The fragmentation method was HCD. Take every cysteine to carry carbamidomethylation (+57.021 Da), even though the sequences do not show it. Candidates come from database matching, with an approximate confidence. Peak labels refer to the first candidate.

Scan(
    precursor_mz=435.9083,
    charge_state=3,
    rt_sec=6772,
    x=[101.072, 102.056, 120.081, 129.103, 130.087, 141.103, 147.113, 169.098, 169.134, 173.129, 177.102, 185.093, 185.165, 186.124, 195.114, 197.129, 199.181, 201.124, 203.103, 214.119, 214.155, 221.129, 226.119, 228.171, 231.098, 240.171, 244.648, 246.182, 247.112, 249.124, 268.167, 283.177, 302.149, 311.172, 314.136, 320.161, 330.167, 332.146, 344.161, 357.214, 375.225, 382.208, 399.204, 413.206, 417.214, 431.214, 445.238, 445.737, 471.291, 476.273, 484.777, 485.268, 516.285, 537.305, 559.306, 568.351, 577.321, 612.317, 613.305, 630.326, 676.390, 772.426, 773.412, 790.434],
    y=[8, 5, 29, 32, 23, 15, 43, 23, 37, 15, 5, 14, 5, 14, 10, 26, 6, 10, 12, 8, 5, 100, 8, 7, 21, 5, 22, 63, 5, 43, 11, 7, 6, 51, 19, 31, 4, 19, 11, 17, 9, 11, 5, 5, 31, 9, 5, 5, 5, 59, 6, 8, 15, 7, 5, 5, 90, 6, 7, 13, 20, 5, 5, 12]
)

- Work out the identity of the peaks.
  147.113 y1, 246.182 y2, 375.225 y3, 476.273 y4, 577.321 y5, 676.390 y6, 790.434 y7, 249.124 b2, 320.161 b3, 417.214 b4, 516.285 b5, 630.326 b6, 129.103 y1-18, 130.087 y1-17, 228.171 y2-18, 357.214 y3-18, 559.306 y5-18, 772.426 y7-18, 773.412 y7-17, 484.777 y9-18^2, 485.268 y9-17^2, 302.149 b3-18, 399.204 b4-18, 612.317 b6-18, 613.305 b6-17, 221.129 a2, 141.103 internal-AP-28, 169.098 internal-AP, 169.134 internal-PV-28, 173.129 internal-VT-28, 185.093 internal-TT-18, 186.124 internal-VN-28, 197.129 internal-PV, 201.124 internal-VT, 203.103 internal-TT, 214.119 internal-VN, 231.098 internal-TE, 268.167 internal-APV, 311.172 internal-PVN, 314.136 internal-TTE-18, 330.167 internal-TEV, 332.146 internal-TTE, 382.208 internal-APVN, 431.214 internal-VTTE, 102.056 E immonium, 120.081 F immonium

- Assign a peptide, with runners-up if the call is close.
  TFAPVNVTTEVK (0.99)

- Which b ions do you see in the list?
  b2, b3, b4, b5 and b6.

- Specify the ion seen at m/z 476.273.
  That's y4 at m/z 476.273, in other words the last 4 residues (TEVK), charge 1+.